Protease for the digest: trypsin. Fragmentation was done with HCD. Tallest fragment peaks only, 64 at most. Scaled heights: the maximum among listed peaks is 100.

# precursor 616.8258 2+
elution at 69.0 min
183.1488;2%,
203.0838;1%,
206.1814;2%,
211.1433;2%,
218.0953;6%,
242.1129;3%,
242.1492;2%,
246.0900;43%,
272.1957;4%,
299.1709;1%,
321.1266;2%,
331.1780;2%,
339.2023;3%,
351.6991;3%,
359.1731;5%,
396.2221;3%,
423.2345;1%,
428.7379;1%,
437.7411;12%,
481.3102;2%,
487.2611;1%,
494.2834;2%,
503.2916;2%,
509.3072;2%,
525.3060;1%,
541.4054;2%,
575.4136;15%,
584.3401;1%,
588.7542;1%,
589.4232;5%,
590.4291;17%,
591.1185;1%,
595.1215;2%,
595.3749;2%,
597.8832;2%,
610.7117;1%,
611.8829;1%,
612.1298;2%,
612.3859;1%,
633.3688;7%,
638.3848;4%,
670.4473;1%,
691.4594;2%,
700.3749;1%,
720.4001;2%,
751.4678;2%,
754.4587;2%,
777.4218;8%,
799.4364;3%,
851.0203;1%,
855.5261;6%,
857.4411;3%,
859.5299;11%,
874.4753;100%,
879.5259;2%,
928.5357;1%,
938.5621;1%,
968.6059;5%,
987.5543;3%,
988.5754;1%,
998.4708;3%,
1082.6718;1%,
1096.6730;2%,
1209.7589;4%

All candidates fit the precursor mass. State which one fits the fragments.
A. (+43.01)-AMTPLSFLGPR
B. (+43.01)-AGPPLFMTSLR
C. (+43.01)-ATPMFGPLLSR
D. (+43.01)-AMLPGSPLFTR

The answer is D. Match counts for b and y ions: 3 for A, 0 for B, 0 for C and 10 for D.

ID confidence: 0.99
Identified fragments: 423.23 is y3, 633.37 is y5, 720.40 is y6, 777.42 is y7, 874.48 is y8, 437.74 is y8++, 987.55 is y9, 494.28 is y9++, 246.09 is b2, 359.17 is b3, 351.70 is y6-H2O++, 857.44 is y8-NH3, 428.74 is y8-H2O++, 218.10 is a2, 331.18 is a3, 183.15 is int(LP-CO), 211.14 is int(LP), 242.11 is int(PGS)